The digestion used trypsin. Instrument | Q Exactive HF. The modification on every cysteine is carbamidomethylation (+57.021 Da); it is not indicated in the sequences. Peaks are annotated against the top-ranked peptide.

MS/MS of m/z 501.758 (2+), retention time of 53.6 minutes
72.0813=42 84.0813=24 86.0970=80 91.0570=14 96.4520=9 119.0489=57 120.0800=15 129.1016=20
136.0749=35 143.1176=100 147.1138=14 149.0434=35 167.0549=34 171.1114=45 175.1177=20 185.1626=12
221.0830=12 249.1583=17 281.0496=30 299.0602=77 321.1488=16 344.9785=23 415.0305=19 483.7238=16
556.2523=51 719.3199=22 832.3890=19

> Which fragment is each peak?
143.1176 (a2), 86.0970 (imm L/I), 556.2523 (y4), 171.1114 (b2), 72.0813 (imm V), 136.0749 (imm Y), 719.3199 (y5), 175.1177 (y1), 832.3890 (y6), 321.1488 (y2-NH3)

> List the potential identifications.
AVLYSMYR (good, 95%)

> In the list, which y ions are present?
y1, y4, y5 and y6.

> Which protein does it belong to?
Penicillin-binding protein 1B (pbp1B, A0A0H2URX1), residues 297 to 304.

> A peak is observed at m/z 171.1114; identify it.
m/z 171.1114 is b2: the first 2 residues (AV), charge 1+.

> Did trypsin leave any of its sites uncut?
No missed cleavages.